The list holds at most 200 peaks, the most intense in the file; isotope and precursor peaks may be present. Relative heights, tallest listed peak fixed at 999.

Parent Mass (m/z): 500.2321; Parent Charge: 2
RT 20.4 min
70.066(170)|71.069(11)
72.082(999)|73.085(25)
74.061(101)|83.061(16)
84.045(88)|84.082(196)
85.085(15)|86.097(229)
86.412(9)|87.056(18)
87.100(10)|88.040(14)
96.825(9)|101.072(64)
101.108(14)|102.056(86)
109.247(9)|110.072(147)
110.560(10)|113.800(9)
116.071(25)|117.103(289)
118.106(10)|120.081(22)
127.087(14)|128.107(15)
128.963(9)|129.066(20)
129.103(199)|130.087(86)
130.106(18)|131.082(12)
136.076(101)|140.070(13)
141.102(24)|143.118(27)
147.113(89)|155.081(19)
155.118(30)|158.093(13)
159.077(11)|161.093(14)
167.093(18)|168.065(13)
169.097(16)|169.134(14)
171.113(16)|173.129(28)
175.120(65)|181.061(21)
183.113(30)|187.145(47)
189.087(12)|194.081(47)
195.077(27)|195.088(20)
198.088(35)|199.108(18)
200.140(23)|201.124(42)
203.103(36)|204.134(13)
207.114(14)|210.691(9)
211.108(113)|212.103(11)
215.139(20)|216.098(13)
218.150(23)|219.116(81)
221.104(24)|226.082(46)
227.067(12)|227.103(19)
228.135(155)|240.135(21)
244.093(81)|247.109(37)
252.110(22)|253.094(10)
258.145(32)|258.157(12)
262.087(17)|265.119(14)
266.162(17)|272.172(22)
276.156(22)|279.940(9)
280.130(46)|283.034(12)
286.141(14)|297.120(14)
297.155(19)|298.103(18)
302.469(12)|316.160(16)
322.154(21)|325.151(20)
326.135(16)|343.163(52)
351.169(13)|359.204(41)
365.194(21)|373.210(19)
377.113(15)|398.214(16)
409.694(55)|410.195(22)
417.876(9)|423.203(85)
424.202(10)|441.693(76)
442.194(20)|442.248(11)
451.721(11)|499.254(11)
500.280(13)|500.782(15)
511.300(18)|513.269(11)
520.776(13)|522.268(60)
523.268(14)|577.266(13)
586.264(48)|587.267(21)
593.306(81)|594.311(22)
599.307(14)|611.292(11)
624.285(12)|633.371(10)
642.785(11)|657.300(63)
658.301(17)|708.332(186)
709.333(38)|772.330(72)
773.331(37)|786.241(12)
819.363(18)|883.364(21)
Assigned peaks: 72.082 (V immonium) | 73.085 (V immonium 13C) | 74.061 (T immonium) | 84.045 (Q-NH3 immonium) | 88.040 (D immonium) | 101.072 (Q immonium) | 136.076 (Y immonium) | 158.093 (y1-NH3) | 175.120 (y1) | 200.140 (a2) | 211.108 (b2-NH3) | 228.135 (b2) | 258.157 (y2-CH4SO) | 322.154 (y2) | 325.151 (b3-H2O) | 326.135 (b3-NH3) | 343.163 (b3) | 359.204 (y3-CH4SO) | 423.203 (y3) | 441.693 (y7-H2O(2+)) | 442.194 (y7-H2O(2+) 13C) | 522.268 (y4-CH4SO) | 523.268 (y4-CH4SO 13C) | 577.266 (b5) | 586.264 (y4) | 587.267 (y4 13C) | 593.306 (y5-CH4SO) | 594.311 (y5-CH4SO 13C) | 657.300 (y5) | 658.301 (y5 13C) | 708.332 (y6-CH4SO) | 709.333 (y6-CH4SO 13C) | 772.330 (y6) | 773.331 (y6 13C) | 883.364 (y7-NH3)
Possible identities:
  VQDAYTM[Oxidation]R 99%
Formula: C41H66N12O15S; Mass error: +0.5 ppm; Bond coverage: 6 of 7; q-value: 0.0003; Source protein: Histidine ammonia-lyase (HAL, A0A671U271); Protein positions: 421-428; Organism: Sparus aurata; Residues the ladder does not order: V1-Q2

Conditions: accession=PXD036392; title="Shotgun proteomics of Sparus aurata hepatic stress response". Source organism: Sparus aurata. Recorded for this sample: material: liver; trial: hypoxia; time: 48 h. For digestion, trypsin was used. Spectra were acquired on Q Exactive.